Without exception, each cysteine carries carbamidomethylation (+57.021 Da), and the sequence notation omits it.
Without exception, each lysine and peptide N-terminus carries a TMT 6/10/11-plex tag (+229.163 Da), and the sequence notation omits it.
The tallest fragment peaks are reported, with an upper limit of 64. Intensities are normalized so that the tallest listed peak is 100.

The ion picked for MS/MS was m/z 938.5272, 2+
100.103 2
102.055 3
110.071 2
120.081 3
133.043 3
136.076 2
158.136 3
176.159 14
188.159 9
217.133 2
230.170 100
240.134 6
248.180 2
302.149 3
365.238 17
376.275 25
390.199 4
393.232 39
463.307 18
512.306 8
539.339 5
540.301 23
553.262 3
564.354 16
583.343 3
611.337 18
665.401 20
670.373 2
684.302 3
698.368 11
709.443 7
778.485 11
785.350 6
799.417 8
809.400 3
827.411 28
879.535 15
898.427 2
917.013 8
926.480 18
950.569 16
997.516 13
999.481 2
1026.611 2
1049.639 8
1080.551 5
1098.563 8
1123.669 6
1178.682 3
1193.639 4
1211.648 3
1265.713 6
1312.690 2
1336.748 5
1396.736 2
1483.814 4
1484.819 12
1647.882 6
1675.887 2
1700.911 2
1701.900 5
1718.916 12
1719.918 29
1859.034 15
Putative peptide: YFASEVATLTTSK, confident
Explained intensity: 72%
Bonds covered: 12 of 12
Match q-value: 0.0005
Protein match: Short/branched chain specific acyl-CoA dehydrogenase, mitochondrial (NEMVEDRAFT_v1g118418, A7SHB8)
Position in protein: 326-338
Residues the ladder does not order: none
Explained peaks: 376.275 y1, 463.307 y2, 564.354 y3, 665.401 y4, 778.485 y5, 879.535 y6, 950.569 y7, 1049.639 y8, 1178.682 y9, 1265.713 y10, 1336.748 y11, 1483.814 y12, 393.232 b1, 540.301 b2, 611.337 b3, 698.368 b4, 827.411 b5, 926.480 b6, 997.516 b7, 1098.563 b8, 1211.648 b9, 1312.690 b10, 809.400 b5-H2O, 1080.551 b8-H2O, 1193.639 b9-H2O, 365.238 a1, 512.306 a2, 583.343 a3, 670.373 a4, 799.417 a5, 102.055 immonium E, 120.081 immonium F, 136.076 immonium Y, 230.170 tag ion

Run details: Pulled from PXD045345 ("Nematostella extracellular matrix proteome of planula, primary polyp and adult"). Species of origin: Nematostella vectensis. Experimental condition: material: decellularized mesoglea (extracellular matrix). The protein sample was treated with trypsin for digestion. What were the spectra measured on? Q Exactive.